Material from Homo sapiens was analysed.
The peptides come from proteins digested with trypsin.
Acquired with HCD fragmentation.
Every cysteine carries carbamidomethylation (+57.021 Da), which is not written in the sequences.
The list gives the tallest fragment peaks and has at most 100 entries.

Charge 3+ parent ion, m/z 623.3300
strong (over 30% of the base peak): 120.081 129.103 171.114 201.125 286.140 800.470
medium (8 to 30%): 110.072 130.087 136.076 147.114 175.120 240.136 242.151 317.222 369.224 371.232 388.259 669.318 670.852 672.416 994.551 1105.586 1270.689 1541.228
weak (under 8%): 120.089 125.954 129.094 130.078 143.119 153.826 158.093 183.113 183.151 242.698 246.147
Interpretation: IGDLQ(deam)AFQGHGAGNLAGLK
Confidence in the match: strong
Lower-ranked matches: IGDLQAFQ(deam)GHGAGNLAGLK - very weak
Positional isomers that this scan does not fully resolve.
Mods: deamidation on Q5; Elemental formula: C82H130N24O26; Calculated monoisotopic mass: 1866.9588 Da; Error: +5.0 ppm; Explained intensity: 74%; Bonds covered: 9 of 18; Protein: Amino acid transporter heavy chain SLC3A2 (SLC3A2, P08195); Protein positions: 227-245; Organism: Homo sapiens; Precursor neutral mass: 1866.968 Da
Matched peaks for the first candidate: 147.114 = y1 +K | 317.222 = y3 +GL | 388.259 = y4 +A | 672.416 = y7 +GNL | 800.470 = y9 +GA | 994.551 = y11 +GH | 670.852 = y14^2+ +AFQ | 171.114 = b2 +IG | 286.140 = b3 +D | 129.103 = y1-H2O | 130.087 = y1-NH3 | 371.232 = y4-NH3 | 1105.586 = y12-NH3 | 143.119 = a2 | 242.151 = int LAG | 110.072 = imm. H | 120.081 = imm. F